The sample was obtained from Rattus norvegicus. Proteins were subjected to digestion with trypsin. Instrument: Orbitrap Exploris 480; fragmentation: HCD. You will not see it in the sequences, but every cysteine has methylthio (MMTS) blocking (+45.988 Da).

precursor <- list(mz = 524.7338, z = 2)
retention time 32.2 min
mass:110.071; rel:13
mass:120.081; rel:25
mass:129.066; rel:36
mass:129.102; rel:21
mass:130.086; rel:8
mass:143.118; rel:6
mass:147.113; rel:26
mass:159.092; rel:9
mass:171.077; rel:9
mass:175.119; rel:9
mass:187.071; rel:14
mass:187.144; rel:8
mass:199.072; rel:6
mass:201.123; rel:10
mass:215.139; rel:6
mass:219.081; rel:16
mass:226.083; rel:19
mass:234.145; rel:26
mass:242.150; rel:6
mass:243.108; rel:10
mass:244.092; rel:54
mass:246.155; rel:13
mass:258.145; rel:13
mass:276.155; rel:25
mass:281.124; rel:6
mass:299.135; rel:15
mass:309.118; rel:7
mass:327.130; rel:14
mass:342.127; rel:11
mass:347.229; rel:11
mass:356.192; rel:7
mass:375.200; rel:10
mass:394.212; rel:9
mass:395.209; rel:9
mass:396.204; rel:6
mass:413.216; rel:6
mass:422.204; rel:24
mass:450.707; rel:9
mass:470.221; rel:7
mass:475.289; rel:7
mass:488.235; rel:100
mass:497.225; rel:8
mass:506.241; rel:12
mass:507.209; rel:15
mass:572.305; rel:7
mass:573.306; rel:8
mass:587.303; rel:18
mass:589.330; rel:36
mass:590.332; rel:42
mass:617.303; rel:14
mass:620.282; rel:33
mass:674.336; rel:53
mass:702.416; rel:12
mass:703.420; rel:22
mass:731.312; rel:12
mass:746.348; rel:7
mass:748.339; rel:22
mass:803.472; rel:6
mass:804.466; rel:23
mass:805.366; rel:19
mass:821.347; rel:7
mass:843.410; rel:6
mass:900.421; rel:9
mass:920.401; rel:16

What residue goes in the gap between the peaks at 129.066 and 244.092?
The difference is 115.026, which corresponds to aspartate (D), residue mass 115.027.

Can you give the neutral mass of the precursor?
1047.453 Da, where the mass equals 2 times (m/z − 1.00728).

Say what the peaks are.
129.066 [b2]; 129.102 [y1-H2O]; 130.086 [y1-NH3]; 147.113 [y1]; 226.083 [b3-H2O]; 244.092 [b3]; 258.145 [y2-H2O]; 276.155 [y2]; 342.127 [PDE internal]; 470.221 [y4-H2O]; 488.235 [y4]; 587.303 [y5]; 674.336 [y6]; 920.401 [y8]

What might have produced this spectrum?
GADMSVPDEK, probability 99%
Probable co-eluting peptide: EGLQNMEAR, 2+, precursor 524.25. Ions: 175.119 [y1]; 187.071 [b2]; 246.155 [y2]; 375.200 [y3]; 506.241 [y4]; 620.282 [y5]; 748.339 [y6]